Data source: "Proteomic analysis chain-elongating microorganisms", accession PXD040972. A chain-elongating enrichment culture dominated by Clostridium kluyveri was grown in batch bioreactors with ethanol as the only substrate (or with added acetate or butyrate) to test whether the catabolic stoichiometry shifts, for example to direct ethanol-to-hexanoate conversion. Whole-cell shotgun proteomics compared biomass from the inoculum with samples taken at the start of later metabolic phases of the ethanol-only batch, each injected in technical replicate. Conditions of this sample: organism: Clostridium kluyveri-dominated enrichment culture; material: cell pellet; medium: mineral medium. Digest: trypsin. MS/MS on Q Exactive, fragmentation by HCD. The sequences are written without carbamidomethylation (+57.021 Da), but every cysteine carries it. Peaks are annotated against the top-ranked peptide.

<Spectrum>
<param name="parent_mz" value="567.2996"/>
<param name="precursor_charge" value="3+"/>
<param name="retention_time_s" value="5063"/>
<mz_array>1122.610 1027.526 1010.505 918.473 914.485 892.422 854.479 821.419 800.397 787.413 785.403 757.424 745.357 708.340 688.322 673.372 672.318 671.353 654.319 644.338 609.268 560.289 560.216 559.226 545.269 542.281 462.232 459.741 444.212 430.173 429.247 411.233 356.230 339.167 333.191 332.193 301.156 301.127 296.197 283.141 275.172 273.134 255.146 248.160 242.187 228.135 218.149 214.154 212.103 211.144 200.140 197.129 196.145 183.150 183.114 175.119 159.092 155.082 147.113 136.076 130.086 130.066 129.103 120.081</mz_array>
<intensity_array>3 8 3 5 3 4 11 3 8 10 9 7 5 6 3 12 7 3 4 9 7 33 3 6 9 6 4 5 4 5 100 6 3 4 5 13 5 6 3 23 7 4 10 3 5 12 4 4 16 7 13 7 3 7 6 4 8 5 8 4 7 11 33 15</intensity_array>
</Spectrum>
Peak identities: {"129.103": "y_1-H2O", "130.086": "y_1-NH3", "147.113": "y_1", "155.082": "internal-PG", "159.092": "imm W", "200.140": "y_2-H2O", "212.103": "internal-PGG", "218.149": "y_2", "228.135": "internal-LN", "242.187": "b_2", "275.172": "y_3", "283.141": "internal-PGGA", "332.193": "y_4", "356.230": "b_3", "429.247": "y_5", "430.173": "internal-NWE", "560.289": "y_6", "654.319": "b_5-NH3", "671.353": "b_5", "673.372": "y_7", "787.413": "y_8", "800.397": "b_6", "1010.505": "b_8-NH3", "1027.526": "b_8", "1122.610": "b_9-H2O"}
Proposed peptides:
1. LKNWEELNIMPGGAK (prob. 0.99)
Molecular formula: C76H122N20O22S | Mass error: +0.4 ppm | Share of listed intensity explained: 60% | Bonds covered: 12 of 14